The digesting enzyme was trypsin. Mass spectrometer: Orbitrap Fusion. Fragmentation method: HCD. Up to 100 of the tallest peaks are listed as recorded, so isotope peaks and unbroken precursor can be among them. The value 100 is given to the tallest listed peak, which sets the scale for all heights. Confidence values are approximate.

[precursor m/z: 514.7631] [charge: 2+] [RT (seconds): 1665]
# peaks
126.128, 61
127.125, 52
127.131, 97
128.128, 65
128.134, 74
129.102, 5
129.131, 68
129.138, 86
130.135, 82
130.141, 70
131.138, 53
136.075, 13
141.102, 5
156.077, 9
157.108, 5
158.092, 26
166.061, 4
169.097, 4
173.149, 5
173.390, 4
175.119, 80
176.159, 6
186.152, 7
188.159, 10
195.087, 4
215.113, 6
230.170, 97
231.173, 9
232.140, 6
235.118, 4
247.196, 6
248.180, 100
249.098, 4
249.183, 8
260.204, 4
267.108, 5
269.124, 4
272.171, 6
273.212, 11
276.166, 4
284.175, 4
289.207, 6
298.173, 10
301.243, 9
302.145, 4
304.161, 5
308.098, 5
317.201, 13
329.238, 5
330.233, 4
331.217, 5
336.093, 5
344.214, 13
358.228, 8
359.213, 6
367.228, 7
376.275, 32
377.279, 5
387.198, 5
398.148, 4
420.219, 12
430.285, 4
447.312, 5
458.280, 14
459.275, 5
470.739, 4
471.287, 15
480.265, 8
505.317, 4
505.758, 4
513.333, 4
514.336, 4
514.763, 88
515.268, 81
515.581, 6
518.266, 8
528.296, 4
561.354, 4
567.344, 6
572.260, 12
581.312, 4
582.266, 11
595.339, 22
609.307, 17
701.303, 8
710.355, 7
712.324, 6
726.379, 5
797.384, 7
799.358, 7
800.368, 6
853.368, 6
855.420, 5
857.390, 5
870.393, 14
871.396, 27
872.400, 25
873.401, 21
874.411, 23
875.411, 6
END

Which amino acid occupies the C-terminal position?
Arginine, R.

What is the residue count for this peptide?
The peptide has 7 residues.

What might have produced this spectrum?
  (tmt)-SYETSGR (very strong)

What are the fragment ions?
126.13 reporter ion, 127.13 reporter ion, 127.13 reporter ion, 128.13 reporter ion, 128.13 reporter ion, 129.13 reporter ion, 129.14 reporter ion, 130.14 reporter ion, 130.14 reporter ion, 131.14 reporter ion, 136.08 immonium Y, 157.11 y1-H2O+, 158.09 y1-NH3+, 175.12 y1+, 215.11 y2-NH3+, 230.17 intact tag, 231.17 intact tag M+1, 232.14 y2+, 289.21 a1+, 302.15 y3-NH3+, 317.20 b1+, 420.22 y4+, 480.27 b2+, 505.76 prec-H2O++, 514.76 prec++, 515.27 prec++ M+1, 581.31 a3+, 609.31 b3+, 710.36 b4+, 712.32 y6+, 797.38 b5+